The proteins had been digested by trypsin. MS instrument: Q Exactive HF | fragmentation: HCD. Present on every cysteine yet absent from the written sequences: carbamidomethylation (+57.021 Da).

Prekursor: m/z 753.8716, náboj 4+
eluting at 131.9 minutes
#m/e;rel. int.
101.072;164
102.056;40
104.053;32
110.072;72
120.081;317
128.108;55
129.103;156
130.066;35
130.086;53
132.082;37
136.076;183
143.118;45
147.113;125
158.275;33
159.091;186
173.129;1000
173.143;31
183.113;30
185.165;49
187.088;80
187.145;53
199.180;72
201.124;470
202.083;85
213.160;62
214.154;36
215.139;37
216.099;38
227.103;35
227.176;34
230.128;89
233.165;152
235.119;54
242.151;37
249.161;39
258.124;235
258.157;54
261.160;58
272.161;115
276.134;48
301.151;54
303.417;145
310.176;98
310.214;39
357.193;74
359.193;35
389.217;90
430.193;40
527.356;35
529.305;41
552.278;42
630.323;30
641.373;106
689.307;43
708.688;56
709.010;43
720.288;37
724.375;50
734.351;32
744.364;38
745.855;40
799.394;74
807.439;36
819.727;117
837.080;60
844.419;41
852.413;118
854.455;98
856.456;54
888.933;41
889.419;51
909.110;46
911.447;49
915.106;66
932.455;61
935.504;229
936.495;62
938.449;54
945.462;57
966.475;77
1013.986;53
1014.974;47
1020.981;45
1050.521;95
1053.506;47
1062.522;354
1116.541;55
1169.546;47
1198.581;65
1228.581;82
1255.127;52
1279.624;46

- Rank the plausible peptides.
  TVAWVSNMPHLSADIESAHIEREEYK [almost certain]

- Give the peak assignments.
  102.056 immonium E, 104.053 immonium M, 110.072 immonium H, 129.103 y1-H2O, 130.086 y1-NH3, 136.076 immonium Y, 147.113 y1, 159.091 immonium W, 173.129 a2, 183.113 b2-H2O, 201.124 b2, 202.083 internal SN, 230.128 internal AW-CO, 235.119 internal PH, 258.124 internal AW, 272.161 b3, 301.151 internal VSN, 310.176 y2, 357.193 internal VAW, 552.278 y8²⁺, 708.688 y18³⁺, 724.375 y5, 852.413 y22³⁺, 888.933 y15²⁺, 889.419 b8, 945.462 y16²⁺, 966.475 y7, 1013.986 y17²⁺, 1014.974 b19-H2O²⁺, 1053.506 y18-H2O²⁺, 1062.522 y18²⁺, 1228.581 y21²⁺